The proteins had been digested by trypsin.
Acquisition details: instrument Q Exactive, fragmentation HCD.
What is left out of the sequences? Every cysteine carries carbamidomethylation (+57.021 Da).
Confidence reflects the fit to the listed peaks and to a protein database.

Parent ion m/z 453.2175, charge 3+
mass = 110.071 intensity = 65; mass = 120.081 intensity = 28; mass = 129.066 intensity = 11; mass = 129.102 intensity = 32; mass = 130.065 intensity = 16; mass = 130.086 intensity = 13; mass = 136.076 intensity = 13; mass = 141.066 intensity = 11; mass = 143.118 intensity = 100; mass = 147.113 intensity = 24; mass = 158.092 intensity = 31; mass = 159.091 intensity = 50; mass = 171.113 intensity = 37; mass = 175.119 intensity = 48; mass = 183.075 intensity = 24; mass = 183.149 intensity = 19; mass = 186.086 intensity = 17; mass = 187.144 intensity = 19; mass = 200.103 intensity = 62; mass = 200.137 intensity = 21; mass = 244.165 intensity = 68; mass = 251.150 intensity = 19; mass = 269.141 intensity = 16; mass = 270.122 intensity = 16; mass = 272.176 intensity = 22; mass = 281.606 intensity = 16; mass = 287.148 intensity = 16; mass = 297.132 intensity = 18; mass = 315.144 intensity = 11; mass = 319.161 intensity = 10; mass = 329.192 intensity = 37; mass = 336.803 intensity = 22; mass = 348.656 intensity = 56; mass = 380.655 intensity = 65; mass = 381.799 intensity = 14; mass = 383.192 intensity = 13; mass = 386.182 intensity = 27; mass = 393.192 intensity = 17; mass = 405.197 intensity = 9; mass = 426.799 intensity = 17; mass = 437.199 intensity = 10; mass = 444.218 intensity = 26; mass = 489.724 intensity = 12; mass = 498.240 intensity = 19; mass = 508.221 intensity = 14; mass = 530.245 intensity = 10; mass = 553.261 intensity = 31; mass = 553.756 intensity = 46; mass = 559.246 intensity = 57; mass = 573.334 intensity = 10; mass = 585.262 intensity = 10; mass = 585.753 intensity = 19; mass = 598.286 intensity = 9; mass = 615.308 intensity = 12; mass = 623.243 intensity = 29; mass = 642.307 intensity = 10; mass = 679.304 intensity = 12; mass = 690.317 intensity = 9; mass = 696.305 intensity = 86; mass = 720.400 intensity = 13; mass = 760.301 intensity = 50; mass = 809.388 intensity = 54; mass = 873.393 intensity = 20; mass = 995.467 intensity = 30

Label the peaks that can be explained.
175.119 is y1; 393.192 is y3; 508.221 is y4; 623.243 is y5; 760.301 is y6; 380.655 is y6²⁺; 873.393 is y7; 437.199 is y7²⁺; 530.245 is y8²⁺; 171.113 is b2; 158.092 is y1-NH3; 329.192 is y3-CH4SO; 444.218 is y4-CH4SO; 559.246 is y5-CH4SO; 696.305 is y6-CH4SO; 348.656 is y6-CH4SO²⁺; 809.388 is y7-CH4SO; 405.197 is y7-CH4SO²⁺; 995.467 is y8-CH4SO; 498.240 is y8-CH4SO²⁺; 585.262 is y9-H2O²⁺; 585.753 is y9-NH3²⁺; 143.118 is a2; 386.182 is int(AQW); 110.071 is H immonium; 159.091 is W immonium

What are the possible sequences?
VAQWLHDDAM[Oxidation]R (confidence 99%)

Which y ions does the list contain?
y1, y3, y4, y5, y6, y7 and y8.

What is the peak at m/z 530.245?
At m/z 530.245: y8²⁺, corresponding to the last 8 residues (WLHDDAMR), charge 2+.

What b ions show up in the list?
b2.